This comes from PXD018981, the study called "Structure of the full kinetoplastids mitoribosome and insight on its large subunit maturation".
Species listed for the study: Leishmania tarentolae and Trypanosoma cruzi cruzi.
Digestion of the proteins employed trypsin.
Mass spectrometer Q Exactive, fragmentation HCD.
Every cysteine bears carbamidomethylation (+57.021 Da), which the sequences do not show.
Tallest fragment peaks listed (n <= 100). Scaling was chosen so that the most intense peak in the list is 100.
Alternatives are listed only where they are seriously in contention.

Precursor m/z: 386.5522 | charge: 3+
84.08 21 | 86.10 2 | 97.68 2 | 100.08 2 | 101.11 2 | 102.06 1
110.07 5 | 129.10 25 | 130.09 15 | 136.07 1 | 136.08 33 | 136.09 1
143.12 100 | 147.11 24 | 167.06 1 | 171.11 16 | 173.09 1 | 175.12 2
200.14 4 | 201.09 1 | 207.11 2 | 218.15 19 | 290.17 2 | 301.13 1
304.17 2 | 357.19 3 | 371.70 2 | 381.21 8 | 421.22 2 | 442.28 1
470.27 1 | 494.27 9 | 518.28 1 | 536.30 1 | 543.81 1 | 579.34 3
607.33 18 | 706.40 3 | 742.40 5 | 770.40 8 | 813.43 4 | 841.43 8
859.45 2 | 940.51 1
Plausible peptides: {"AVAERLHYAK": "99%"}
Modified residues: none
Elemental formula: C52H84N16O14
Calculated mass: 1156.6353 Da
Share of listed intensity explained: 81%
Cleavages seen: 6 of 9
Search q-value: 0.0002
Taxon: Leishmania tarentolae
Precursor neutral mass: 1156.635 Da
Residues the ladder does not order: A3-L6
Fragment matches: immonium K-NH3 at 84.08; immonium L/I at 86.10; immonium K at 101.11; immonium E at 102.06; immonium H at 110.07; y1-H2O at 129.10; y1-NH3 at 130.09; immonium Y at 136.08; a2 at 143.12; y1 at 147.11; b2 at 171.11; int(AE-CO) at 173.09; y2-H2O at 200.14; int(AE) at 201.09; y2 at 218.15; int(HY) at 301.13; int(AER) at 357.19; y3 at 381.21; int(AERL) at 470.27; y8++ at 494.27; y4 at 518.28; int(ERLH) at 536.30; y9++ at 543.81; b8 at 940.51